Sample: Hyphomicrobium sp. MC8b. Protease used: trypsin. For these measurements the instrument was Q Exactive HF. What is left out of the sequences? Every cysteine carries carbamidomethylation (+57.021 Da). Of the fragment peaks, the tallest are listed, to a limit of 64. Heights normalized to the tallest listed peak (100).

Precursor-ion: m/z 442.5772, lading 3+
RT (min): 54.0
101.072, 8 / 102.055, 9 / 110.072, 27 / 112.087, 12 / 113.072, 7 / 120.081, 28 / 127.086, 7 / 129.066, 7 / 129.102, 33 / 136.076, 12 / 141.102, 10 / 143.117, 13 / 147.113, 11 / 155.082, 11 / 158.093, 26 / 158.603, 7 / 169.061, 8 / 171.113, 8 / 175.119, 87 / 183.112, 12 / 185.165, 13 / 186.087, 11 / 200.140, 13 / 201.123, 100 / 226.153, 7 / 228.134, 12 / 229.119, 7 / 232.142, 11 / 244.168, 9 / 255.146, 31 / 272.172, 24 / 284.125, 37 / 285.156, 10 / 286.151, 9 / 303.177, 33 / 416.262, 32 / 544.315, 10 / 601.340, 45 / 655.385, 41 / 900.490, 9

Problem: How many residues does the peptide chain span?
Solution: Number of residues: 13.

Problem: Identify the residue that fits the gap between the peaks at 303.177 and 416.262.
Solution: A gap of 113.085 fits leucine or isoleucine (L/I), residue mass 113.084.

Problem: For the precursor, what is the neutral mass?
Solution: It comes to 1324.710 Da, via (m/z − 1.00728) × 3.

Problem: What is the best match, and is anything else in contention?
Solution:
1) NLTPGEIGQIAGR (confident)

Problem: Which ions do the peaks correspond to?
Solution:
y1	175.119
y2	232.142
y3	303.177
y4	416.262
y5	544.315
y6	601.340
y9	900.490
b2	228.134
y1-NH3	158.093
y3-NH3	286.151
a2	200.140
internal PGE	284.125
Q immonium	101.072
E immonium	102.055
R-NH3 immonium	112.087

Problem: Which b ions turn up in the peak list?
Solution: b2.

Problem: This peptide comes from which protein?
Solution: Helicase (HYPDE_38983, N0BGA4, Hyphomicrobium denitrificans), residues 254 to 266.